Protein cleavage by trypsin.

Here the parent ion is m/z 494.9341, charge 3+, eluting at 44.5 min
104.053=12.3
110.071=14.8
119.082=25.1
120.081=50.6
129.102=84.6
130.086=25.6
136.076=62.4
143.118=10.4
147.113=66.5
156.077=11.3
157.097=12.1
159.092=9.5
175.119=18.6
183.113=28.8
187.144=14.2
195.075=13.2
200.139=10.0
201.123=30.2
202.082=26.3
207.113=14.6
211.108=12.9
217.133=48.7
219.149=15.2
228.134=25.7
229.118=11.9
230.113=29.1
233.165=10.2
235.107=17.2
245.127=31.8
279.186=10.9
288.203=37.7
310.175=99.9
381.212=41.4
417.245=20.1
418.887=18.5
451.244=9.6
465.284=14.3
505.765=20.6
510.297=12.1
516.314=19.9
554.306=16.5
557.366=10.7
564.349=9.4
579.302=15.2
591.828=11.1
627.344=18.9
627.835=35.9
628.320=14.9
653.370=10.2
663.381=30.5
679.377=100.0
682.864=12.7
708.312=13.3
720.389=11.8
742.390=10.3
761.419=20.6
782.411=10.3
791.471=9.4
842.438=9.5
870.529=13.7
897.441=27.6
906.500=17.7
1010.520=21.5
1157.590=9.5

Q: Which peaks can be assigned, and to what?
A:
175.119,y1
288.203,y2
417.245,y3
516.314,y4
663.381,y5
791.471,y6
906.500,y7
510.297,y8^2
591.828,y9^2
627.344,y10^2
230.113,b2
682.864,y11-NH3^2
120.081,imm(F)
136.076,imm(Y)

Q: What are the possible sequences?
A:
1) TQAYIDKFVELR: strong, 90%

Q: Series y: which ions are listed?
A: y1, y2, y3, y4, y5, y6, y7, y8, y9 and y10.

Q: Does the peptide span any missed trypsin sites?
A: 1 in total, after K7.